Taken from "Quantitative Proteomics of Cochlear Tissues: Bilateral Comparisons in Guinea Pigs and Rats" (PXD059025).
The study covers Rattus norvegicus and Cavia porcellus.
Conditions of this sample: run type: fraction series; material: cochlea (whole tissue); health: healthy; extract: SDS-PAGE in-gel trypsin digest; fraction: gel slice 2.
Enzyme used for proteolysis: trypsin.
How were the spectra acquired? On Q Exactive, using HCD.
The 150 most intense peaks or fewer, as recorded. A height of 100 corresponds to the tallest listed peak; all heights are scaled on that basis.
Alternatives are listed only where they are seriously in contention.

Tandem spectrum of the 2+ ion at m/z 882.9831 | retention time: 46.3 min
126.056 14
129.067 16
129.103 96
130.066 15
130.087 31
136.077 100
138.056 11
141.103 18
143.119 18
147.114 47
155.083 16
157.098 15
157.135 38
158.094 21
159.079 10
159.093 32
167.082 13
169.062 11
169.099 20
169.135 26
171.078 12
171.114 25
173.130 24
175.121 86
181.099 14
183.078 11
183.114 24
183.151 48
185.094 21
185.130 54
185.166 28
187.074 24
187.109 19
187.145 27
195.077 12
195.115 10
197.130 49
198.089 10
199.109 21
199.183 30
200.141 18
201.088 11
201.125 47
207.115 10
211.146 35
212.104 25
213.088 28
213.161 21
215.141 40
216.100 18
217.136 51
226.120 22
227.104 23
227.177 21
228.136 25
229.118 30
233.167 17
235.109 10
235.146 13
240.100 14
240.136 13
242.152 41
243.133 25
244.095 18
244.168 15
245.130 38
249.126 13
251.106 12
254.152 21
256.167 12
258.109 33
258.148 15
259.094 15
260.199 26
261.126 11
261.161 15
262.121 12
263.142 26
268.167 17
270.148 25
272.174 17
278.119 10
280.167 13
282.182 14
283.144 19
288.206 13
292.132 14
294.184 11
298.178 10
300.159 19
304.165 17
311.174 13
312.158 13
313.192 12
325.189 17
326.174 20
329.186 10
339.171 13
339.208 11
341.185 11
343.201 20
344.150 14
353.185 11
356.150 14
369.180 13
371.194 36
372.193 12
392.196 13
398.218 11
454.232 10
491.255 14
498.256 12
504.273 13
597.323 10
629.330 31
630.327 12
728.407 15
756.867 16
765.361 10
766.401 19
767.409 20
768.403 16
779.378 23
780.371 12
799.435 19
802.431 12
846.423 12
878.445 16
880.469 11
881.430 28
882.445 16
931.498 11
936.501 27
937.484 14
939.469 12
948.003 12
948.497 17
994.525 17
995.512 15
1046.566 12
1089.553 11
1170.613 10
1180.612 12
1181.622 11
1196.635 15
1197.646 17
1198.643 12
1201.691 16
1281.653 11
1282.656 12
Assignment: LAGEITSVIDYVEDIK 90%
Modifications: none | Chemical formula: C79H129N17O28 | Calculated monoisotopic mass: 1763.9193 Da | Bonds covered: 10 of 15 | Precursor neutral mass: 1763.952 Da
Peak labels: y1+ at 147.114; y2+ at 260.199; y4+ at 504.273; y6+ at 766.401; y8+ at 994.525; y10+ at 1180.612; y11+ at 1281.653; b2+ at 185.130; b3+ at 242.152; b4+ at 371.194; y1-H2O+ at 129.103; y1-NH3+ at 130.087; b4-H2O+ at 353.185; a2+ at 157.135; a4+ at 343.201; imm. Y at 136.077; y10+ 13C at 1181.622; y11+ 13C at 1282.656